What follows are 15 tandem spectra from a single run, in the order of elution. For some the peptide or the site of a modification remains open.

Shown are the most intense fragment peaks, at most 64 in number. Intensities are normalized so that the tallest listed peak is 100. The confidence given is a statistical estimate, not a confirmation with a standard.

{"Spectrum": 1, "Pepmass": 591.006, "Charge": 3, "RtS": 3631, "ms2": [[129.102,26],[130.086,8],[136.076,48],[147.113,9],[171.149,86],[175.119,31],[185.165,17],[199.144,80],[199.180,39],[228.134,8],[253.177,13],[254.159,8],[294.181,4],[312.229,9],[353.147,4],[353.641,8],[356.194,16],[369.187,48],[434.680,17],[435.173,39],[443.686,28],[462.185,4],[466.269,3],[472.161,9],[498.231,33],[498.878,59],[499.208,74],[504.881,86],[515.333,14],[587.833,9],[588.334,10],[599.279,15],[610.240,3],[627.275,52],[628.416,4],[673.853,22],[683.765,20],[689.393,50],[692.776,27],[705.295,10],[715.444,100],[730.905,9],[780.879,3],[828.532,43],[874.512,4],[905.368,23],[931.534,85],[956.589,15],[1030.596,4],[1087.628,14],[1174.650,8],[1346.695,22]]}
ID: VVLIGDSGVGK(cam)SNLLSR
Probability: 90%
Close rivals: -
Stretches of unproven order: G5-D6, S12-S16
Ion assignments:
- 171.149: a2
- 931.534: y8
- 199.144: b2
- 689.393: y6
- 175.119: y1
- 673.853: y13 2+
- 1346.695: y13
- 1087.628: y10
- 588.334: y11 2+ isotope
- 587.833: y11 2+
- 312.229: b3
- 1174.650: y11
- 874.512: y7
- 1030.596: y9
- 466.269: y8 2+

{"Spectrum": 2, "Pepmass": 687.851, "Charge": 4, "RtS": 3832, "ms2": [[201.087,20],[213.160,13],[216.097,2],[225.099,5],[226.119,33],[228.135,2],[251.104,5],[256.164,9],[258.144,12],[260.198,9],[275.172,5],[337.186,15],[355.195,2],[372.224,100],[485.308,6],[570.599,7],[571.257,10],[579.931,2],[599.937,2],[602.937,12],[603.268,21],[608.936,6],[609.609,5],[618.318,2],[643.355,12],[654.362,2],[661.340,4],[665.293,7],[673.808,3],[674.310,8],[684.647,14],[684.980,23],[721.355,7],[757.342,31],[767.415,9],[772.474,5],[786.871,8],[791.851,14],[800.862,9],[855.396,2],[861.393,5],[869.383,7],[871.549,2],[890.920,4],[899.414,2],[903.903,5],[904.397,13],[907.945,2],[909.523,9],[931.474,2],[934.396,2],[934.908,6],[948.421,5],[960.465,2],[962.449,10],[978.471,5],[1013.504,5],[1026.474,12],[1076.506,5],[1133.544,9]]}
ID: AIAIMSHPIPNTNDSHSVQVIIPQK with a calcium ion in place of two protons (+37.947 Da) (unlocalised)
Probability: 90%
Close rivals: -
Protein: Guanosine nucleotide diphosphate dissociation inhibitor 2 (GDI2, O24653); Taxon: Arabidopsis thaliana
Ion assignments:
- 372.224: y3
- 226.119: int. PQ
- 757.342: b14 2+
- 684.980: b19 3+ isotope
- 791.851: b15-H2O 2+
- 684.647: b19 3+
- 904.397: b17-NH3 2+
- 213.160: int. VI
- 1026.474: b19 2+
- 258.144: y2-NH3
- 962.449: b18 2+
- 800.862: b15 2+
- 256.164: b3
- 721.355: y19 3+
- 869.383: b16 2+
- 485.308: y4
- 608.936: b17 3+
- 903.903: b17-H2O 2+
- 225.099: int. SH
- 275.172: y2
- 579.931: b16 3+
- 899.414: y16-NH3 2+
- 907.945: y16 2+
- 216.097: int. NT
- 355.195: y3-NH3
- 228.135: int. VQ

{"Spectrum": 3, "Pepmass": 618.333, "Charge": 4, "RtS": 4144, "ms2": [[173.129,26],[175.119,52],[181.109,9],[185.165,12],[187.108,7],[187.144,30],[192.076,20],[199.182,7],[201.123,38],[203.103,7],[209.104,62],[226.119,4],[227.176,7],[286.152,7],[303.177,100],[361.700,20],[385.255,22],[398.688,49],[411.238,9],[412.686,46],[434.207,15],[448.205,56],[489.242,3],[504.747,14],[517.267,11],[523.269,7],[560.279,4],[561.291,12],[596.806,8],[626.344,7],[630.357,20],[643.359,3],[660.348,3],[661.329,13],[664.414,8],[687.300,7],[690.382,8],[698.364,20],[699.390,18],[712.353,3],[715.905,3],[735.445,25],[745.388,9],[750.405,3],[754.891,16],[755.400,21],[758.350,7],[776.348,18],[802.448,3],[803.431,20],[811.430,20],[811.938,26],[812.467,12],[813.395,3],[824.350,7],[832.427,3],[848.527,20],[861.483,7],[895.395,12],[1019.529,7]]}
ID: AHADKNIVIILIGNKSDLVDQR and a calcium ion in place of two protons (+37.947 Da), position not fixed by the fragments
Probability: 40%
Close rivals: another sequence or form - 60%
Ion assignments:
- 303.177: y2
- 209.104: b2
- 175.119: y1
- 811.938: y14 2+ isotope
- 630.357: y5
- 811.430: y14 2+
- 754.891: y13 2+
- 517.267: y4
- 181.109: a2
- 286.152: y2-NH3
- 523.269: b5
- 832.427: b8-NH3

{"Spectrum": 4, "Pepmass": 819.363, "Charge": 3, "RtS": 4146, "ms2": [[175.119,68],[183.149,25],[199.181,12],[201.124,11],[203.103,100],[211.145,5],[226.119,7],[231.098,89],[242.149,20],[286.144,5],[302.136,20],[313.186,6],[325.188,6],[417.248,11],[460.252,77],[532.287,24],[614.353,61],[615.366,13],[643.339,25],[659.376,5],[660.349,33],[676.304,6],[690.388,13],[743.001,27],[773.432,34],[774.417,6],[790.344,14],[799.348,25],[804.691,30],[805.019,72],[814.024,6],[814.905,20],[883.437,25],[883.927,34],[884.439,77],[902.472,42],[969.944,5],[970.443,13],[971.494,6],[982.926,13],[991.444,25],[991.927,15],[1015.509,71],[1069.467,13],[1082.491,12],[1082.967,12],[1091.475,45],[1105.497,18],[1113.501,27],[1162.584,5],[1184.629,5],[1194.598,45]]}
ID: TEAESWYQTKYEELQQTAGR and a potassium ion in place of a proton (+37.956 Da), position not fixed by the fragments
Probability: 40%
Close rivals: another sequence or form - 60%
Ion assignments:
- 203.103: a2
- 231.098: b2
- 175.119: y1
- 902.472: y8
- 773.432: y7
- 660.349: y6
- 1113.501: y18 2+
- 532.287: y5
- 302.136: b3
- 1069.467: y9
- 969.944: y15 2+

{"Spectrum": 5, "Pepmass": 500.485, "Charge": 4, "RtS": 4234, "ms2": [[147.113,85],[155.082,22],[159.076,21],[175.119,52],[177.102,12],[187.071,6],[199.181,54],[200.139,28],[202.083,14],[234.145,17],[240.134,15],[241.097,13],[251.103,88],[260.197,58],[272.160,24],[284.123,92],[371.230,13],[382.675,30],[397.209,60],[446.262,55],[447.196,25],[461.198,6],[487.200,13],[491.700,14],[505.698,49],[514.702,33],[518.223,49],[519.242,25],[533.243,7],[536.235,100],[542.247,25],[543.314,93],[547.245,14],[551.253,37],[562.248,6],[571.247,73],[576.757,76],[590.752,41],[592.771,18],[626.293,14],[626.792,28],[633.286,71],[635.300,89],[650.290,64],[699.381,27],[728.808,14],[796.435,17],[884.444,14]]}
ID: DYKEPPPAPFFEPGELK + a calcium ion in place of two protons (+37.947 Da) (site open)
Probability: 90%
Close rivals: -
Protein: Probable aquaporin PIP1-5 (PIP1-5, Q8LAA6); Taxon: Arabidopsis thaliana
Ion assignments:
- 536.235: b4
- 543.314: y5
- 284.123: int. PGE
- 635.300: y11 2+
- 251.103: a2
- 147.113: y1
- 633.286: b5
- 397.209: int. PGEL
- 260.197: y2
- 446.262: y4
- 518.223: b4-H2O
- 551.253: y9 2+
- 542.247: y9-H2O 2+
- 272.160: y5 2+
- 155.082: int. PG
- 159.076: int. GE-CO
- 626.293: y11-H2O 2+
- 728.808: b12 2+
- 371.230: y3-H2O
- 187.071: int. GE

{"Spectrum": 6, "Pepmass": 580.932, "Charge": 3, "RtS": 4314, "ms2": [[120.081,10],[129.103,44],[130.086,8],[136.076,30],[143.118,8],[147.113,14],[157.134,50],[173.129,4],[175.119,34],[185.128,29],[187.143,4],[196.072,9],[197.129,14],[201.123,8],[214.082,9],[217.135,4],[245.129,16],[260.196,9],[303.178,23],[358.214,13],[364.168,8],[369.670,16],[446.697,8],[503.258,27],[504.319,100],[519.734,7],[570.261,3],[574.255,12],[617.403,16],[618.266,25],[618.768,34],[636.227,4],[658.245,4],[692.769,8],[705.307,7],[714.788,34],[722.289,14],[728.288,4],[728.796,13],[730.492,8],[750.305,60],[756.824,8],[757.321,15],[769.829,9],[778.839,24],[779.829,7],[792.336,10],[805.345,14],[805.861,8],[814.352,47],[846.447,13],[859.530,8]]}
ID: IALTTAEYLAYEC(cam)GK, carrying a calcium ion in place of two protons (+37.947 Da) at an undetermined site
Probability: 40%
Close rivals: another sequence or form - 60%
Ion assignments:
- 157.134: a2
- 814.352: y14 2+
- 129.103: y1-H2O
- 136.076: Y immonium
- 185.128: b2
- 778.839: y13 2+
- 147.113: y1
- 805.345: y14-H2O 2+
- 722.289: y12 2+
- 769.829: y13-H2O 2+
- 364.168: y3
- 130.086: y1-NH3

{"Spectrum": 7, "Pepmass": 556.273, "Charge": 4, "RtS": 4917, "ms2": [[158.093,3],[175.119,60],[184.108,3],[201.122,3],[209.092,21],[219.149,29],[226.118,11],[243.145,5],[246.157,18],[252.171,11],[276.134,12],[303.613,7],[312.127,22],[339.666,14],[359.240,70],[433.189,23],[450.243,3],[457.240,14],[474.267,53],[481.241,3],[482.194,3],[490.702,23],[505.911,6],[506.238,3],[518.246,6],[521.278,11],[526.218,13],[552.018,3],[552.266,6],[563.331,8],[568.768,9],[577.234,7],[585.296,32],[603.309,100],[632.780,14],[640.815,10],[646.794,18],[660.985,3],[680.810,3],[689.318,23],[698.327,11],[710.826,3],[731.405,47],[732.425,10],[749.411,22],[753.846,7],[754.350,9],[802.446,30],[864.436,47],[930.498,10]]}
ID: NKLNDLEDALQQAKEDLAR with a calcium ion in place of two protons (+37.947 Da); the site is not settled
Probability: 90%
Close rivals: -
Protein: Keratin, type II cytoskeletal 1 (KRT1, P04264); Taxon: Homo sapiens
Ion assignments:
- 603.309: y5
- 359.240: y3
- 175.119: y1
- 474.267: y4
- 731.405: y6
- 585.296: b5
- 802.446: y7
- 490.702: b8 2+
- 689.318: y12-H2O 2+
- 646.794: b11 2+
- 246.157: y2
- 457.240: y4-NH3
- 526.218: b9 2+
- 226.118: b2-NH3
- 698.327: y12 2+
- 521.278: y9-NH3 2+
- 930.498: y8
- 754.350: y13-NH3 2+
- 753.846: y13-H2O 2+
- 552.266: precursor-NH3 4+ isotope
- 243.145: b2
- 158.093: y1-NH3
- 710.826: b12 2+
- 552.018: precursor-NH3 4+
- 482.194: b8-NH3 2+

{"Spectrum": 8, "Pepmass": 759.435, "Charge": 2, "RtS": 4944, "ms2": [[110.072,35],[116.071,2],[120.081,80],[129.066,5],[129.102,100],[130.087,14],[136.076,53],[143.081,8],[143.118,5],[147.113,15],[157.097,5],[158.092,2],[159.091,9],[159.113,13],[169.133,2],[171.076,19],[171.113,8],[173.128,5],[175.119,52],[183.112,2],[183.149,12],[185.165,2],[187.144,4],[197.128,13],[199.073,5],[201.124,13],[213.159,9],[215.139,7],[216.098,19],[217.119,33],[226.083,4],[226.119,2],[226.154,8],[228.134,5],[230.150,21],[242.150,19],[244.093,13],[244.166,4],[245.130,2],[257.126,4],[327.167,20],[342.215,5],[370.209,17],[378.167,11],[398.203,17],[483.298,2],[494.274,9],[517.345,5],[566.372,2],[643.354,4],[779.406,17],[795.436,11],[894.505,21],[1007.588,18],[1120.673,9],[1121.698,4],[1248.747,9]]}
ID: (ac)-GAVGALLVYDITKR
Probability: 75%
Close rivals: another sequence or form - 25%
Ion assignments:
- 136.076: Y immonium
- 175.119: y1
- 894.505: y7
- 327.167: b4
- 242.150: a3
- 171.076: b2
- 1007.588: y8
- 398.203: b5
- 370.209: a5
- 795.436: y6
- 378.167: int. VYD
- 1120.673: y9
- 143.081: a2
- 228.134: int. AVG
- 517.345: y4
- 158.092: y1-NH3

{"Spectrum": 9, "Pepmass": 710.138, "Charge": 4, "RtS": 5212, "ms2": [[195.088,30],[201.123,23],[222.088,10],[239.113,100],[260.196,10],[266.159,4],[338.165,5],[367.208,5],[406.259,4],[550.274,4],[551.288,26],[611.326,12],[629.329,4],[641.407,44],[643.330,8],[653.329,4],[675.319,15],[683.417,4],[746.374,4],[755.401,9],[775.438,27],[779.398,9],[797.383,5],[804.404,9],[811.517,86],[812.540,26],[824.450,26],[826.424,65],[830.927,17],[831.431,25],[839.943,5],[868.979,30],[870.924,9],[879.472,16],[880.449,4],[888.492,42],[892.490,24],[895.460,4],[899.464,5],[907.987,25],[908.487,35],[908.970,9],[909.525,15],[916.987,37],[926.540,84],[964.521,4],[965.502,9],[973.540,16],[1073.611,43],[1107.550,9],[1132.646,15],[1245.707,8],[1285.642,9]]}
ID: unidentified

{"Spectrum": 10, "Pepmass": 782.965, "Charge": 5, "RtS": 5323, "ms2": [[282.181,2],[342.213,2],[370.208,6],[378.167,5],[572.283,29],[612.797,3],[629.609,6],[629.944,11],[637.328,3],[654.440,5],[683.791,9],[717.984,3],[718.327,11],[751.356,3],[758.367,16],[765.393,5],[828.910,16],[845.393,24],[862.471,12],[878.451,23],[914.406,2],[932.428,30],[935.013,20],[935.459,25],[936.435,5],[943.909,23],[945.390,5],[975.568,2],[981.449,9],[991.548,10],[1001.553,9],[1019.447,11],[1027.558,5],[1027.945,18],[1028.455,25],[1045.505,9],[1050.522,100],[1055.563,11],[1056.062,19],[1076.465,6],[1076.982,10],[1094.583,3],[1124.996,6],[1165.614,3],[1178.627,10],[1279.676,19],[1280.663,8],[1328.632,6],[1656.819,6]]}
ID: QPIGTSAQTDKDYKEPPPAPFFEPGELSSWSFYR plus a potassium ion in place of a proton (+37.956 Da), site not determined
Probability: 40%
Close rivals: another sequence or form - 60%
Ion assignments:
- 932.428: y7
- 572.283: y4
- 1028.455: y17 2+ isotope
- 845.393: y6
- 943.909: y15 2+
- 1027.945: y17 2+
- 758.367: y5
- 1019.447: y17-NH3 2+
- 981.449: b10-H2O
- 683.791: y11 2+
- 1045.505: y8
- 1124.996: y19 2+
- 1076.465: y18 2+
- 765.393: b8-H2O
- 637.328: b7-H2O
- 612.797: b12-H2O 2+
- 914.406: y7-H2O

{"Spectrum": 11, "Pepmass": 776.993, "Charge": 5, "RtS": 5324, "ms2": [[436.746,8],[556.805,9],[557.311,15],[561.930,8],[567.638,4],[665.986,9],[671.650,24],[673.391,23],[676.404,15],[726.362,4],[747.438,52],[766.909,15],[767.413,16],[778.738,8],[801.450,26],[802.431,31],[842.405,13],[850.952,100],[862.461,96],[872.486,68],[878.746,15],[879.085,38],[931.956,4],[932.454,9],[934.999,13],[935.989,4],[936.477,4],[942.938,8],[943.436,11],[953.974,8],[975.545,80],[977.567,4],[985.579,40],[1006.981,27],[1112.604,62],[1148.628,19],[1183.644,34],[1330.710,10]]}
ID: KGSITSVQAIYVPADDLTDPAPATTFAHLDATTVLSR plus a potassium ion in place of a proton (+37.956 Da), site not determined
Probability: 90%
Close rivals: -
Ion assignments:
- 850.952: y16 2+
- 862.461: y8
- 975.545: y9
- 872.486: b9
- 1112.604: y10
- 747.438: y7
- 985.579: b10
- 879.085: y25 3+ isotope
- 1183.644: y11
- 802.431: y15 2+
- 1006.981: b19 2+
- 801.450: b8
- 673.391: b7
- 1148.628: b11
- 767.413: y14 2+ isotope
- 766.909: y14 2+
- 878.746: y25 3+
- 676.404: y6
- 842.405: b16 2+
- 934.999: y18 2+
- 1330.710: y12
- 556.805: y10 2+
- 436.746: b9 2+
- 567.638: y16 3+

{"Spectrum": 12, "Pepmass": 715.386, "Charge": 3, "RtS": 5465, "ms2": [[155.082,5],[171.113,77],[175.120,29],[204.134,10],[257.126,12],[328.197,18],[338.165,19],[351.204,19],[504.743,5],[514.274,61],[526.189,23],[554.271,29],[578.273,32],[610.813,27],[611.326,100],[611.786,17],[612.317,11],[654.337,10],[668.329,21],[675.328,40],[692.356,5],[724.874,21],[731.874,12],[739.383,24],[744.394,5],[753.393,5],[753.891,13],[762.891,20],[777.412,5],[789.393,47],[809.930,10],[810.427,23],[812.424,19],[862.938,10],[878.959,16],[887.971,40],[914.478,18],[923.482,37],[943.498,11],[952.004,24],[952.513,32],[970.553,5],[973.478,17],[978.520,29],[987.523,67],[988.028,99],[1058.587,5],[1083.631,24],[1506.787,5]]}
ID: AVAGAGVLSGYDKLQLIVFGK with a calcium ion in place of two protons (+37.947 Da); the site is not settled
Probability: 40%
Close rivals: another sequence or form - 60%
Ion assignments:
- 988.028: y19 2+ isotope
- 171.113: b2
- 987.523: y19 2+
- 887.971: y16 2+
- 952.513: y18 2+ isotope
- 978.520: y19-H2O 2+
- 952.004: y18 2+
- 351.204: y3
- 257.126: int. AGAG
- 943.498: y18-NH3 2+
- 204.134: y2
- 809.930: y14 2+
- 753.393: y13 2+

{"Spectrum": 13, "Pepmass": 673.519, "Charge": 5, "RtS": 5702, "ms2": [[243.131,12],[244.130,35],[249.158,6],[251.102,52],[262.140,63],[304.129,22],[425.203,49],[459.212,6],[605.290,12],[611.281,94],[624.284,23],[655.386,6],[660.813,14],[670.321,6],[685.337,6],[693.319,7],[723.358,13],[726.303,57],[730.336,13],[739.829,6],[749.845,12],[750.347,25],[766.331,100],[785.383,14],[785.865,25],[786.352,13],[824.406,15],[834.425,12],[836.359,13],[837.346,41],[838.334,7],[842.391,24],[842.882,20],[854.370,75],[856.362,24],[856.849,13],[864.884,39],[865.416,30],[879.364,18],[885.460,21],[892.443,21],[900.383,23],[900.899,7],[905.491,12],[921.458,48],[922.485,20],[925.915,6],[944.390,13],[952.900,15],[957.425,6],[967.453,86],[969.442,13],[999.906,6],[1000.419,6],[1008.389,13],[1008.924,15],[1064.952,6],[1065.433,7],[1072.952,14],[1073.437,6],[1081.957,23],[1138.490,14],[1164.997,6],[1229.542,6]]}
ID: LASYLDKVQALEEANNDLENKIQDWYDK, carrying a calcium ion in place of two protons (+37.947 Da) at an undetermined site
Probability: 40%
Close rivals: another sequence or form - 60%
Ion assignments:
- 611.281: y4
- 967.453: y7
- 854.370: y6
- 262.140: y2
- 726.303: y5
- 251.102: int. SY
- 425.203: y3
- 837.346: y6-NH3
- 244.130: y2-H2O
- 842.391: b15 2+
- 660.813: y10-H2O 2+
- 785.383: b14 2+
- 836.359: y6-H2O
- 605.290: y9 2+
- 749.845: b13 2+
- 685.337: b12 2+

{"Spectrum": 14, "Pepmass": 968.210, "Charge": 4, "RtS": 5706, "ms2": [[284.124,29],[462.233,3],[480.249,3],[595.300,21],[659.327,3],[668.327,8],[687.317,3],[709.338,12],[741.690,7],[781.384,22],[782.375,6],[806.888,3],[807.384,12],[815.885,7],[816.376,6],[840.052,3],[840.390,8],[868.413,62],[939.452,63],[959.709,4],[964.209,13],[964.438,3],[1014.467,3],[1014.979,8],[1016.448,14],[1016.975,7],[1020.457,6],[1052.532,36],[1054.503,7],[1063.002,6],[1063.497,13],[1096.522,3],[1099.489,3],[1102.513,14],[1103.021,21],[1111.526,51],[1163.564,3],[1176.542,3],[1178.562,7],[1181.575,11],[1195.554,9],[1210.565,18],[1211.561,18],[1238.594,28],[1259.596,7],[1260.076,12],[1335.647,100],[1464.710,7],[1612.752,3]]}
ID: QPIGTSAQSDKDYKEPPPAPLFEPGELASWSFWR, carrying a potassium ion in place of a proton (+37.956 Da) at an undetermined site
Probability: 40%
Close rivals: another sequence or form - 60%
Ion assignments:
- 1335.647: y11
- 939.452: y7
- 868.413: y6
- 1111.526: y19 2+
- 1052.532: y8
- 284.124: int. PGE
- 1238.594: y10
- 781.384: y5
- 595.300: y4
- 1103.021: y19-NH3 2+
- 1211.561: b12-NH3
- 1210.565: b12-H2O
- 1102.513: y19-H2O 2+
- 1063.497: y18 2+ isotope
- 1181.575: y9
- 668.327: y11 2+
- 815.885: b15-H2O 2+
- 1259.596: b23-NH3 2+
- 816.376: b15-NH3 2+
- 1063.002: y18 2+
- 659.327: y11-H2O 2+
- 1014.467: y17 2+
- 1163.564: y9-H2O
- 480.249: b5-NH3
- 1096.522: b11-NH3
- 687.317: b13-H2O 2+

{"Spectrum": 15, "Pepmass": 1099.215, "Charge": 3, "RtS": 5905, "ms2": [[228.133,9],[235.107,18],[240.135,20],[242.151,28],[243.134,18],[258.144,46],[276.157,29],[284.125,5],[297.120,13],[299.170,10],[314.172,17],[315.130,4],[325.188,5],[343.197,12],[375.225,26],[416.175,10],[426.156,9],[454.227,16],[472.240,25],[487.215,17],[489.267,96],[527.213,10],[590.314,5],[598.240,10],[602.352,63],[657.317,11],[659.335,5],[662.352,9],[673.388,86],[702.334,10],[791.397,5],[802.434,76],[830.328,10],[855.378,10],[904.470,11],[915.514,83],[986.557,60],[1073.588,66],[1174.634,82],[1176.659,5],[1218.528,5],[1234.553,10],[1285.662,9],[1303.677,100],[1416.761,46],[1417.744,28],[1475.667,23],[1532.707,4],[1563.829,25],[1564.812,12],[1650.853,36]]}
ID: AVATED(-h2o)AQSYAEKEGLSFIETSALEALNVEK
Probability: 50%
Close rivals: AVATEDAQS(-h2o)YAEKEGLSFIETSALEALNVEK - 15%; another sequence or form - 35%
Ion assignments for the leading candidate:
- 1303.677: y12
- 489.267: y4
- 673.388: y6
- 915.514: y8
- 1174.634: y11
- 802.434: y7
- 1073.588: y10
- 602.352: y5
- 986.557: y9
- 1416.761: y13
- 258.144: y2-H2O
- 1650.853: y15
- 276.157: y2
- 242.151: b3
- 375.225: y3
- 472.240: b5
- 1563.829: y14
- 1475.667: b14
- 243.134: int. IE
- 235.107: int. YA
- 314.172: int. ALE
- 454.227: b5-H2O
- 297.120: int. D(-h2o)AQ
- 343.197: b4
- 299.170: int. ALN
- 855.378: b9
- 1285.662: y12-H2O
- 228.133: int. LN
- 1218.528: b12
- 325.188: b4-H2O
- 1532.707: b15

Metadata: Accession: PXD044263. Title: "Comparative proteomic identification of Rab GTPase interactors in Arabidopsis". Sampled organism(s): Arabidopsis thaliana. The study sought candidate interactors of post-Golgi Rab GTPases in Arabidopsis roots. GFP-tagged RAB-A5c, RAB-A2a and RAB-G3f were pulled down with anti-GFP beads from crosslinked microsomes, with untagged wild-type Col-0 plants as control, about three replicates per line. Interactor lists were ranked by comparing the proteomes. The sample: strain: Col-0; material: roots; treatment: naphthyl acetic acid; dose: 5 µM; time: 3 days after treatment (17 days growth); medium: 0.3x Murashige and Skoog, 1% sucrose, liquid; extract: anti-GFP co-immunoprecipitation of crosslinked microsomes. The digesting enzyme was trypsin. Measurements were performed with Q Exactive as the instrument.